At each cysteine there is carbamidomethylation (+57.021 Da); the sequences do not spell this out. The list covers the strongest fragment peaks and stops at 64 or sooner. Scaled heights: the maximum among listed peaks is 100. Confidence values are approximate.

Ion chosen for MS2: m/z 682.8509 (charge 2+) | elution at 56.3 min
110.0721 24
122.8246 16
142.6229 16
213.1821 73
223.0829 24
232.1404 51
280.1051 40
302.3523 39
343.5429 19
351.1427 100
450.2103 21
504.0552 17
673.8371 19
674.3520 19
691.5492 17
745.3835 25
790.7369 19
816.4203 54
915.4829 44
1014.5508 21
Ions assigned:
- y2, 232.14
- y7, 745.38
- y8, 816.42
- y9, 915.48
- y10, 1014.55
- b2, 223.08
- b3, 280.11
- b4, 351.14
- b5, 450.21
- parent-18^2, 673.84
- immonium H, 110.07
Putative peptide: (fo)-HGGAVVATSPLDGR
Conf.: 90%
PTMs: formylation on the N-terminus
Formula: C57H93N19O20
Monoisotopic mass: 1363.6844 Da
Share of listed intensity explained: 64%
Bonds covered: 7 of 13
Source protein: ER-derived vesicles protein ERV46 (ERV46, P39727)
Observed mass: 1363.687 Da

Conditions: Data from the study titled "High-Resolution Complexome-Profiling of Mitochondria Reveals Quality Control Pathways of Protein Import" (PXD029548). Taxonomy: Saccharomyces cerevisiae. The protease here was trypsin. Acquired on Orbitrap Exploris 480.